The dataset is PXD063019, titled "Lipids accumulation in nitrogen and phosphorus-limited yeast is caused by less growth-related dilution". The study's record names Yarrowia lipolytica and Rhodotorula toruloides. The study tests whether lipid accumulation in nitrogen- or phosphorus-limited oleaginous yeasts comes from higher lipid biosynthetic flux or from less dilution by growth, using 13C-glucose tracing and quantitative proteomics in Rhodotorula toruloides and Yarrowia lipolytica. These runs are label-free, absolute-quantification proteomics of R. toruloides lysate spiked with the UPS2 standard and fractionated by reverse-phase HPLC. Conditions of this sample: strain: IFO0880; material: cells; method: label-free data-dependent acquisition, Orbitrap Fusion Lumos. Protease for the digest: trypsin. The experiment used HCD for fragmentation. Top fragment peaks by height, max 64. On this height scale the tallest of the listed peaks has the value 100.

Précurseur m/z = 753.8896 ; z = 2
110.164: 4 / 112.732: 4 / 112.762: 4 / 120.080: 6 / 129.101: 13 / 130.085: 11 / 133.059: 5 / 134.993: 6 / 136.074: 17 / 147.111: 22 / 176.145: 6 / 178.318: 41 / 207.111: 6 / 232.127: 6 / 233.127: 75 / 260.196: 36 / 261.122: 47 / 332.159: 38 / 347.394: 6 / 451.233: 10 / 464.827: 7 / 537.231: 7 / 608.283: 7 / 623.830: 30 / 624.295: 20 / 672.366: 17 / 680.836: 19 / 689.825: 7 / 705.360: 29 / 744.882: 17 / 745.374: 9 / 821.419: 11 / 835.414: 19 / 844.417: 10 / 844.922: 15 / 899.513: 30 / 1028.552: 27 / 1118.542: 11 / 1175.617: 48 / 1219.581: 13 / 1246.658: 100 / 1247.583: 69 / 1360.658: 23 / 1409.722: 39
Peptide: PYAFEARPWELK - 99%
PTMs: none
Monoisotopic mass: 1505.7667 Da
Error: -1.4 ppm
Bond coverage: 9 of 11
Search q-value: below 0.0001
Ion assignments: y1 +K = 147.111, y2 +L = 260.196, y5 +PWE = 672.366, y7 +AR = 899.513, y8 +E = 1028.552, y9 +F = 1175.617, y10 +A = 1246.658, y10 2+ = 623.830, y11 +Y = 1409.722, y11 2+ = 705.360, b2 +PY = 261.122, b3 +A = 332.159, b7 = 835.414, b9 +PW = 1118.542, b10 +E = 1247.583, b10 2+ = 624.295, b11 +L = 1360.658, b11 2+ = 680.836, y1-H2O = 129.101, y1-NH3 = 130.085, a2 = 233.127, a10 = 1219.581, precursor-H2O 2+ = 744.882, precursor-NH3 2+ = 745.374, imm. F = 120.080, imm. Y = 136.074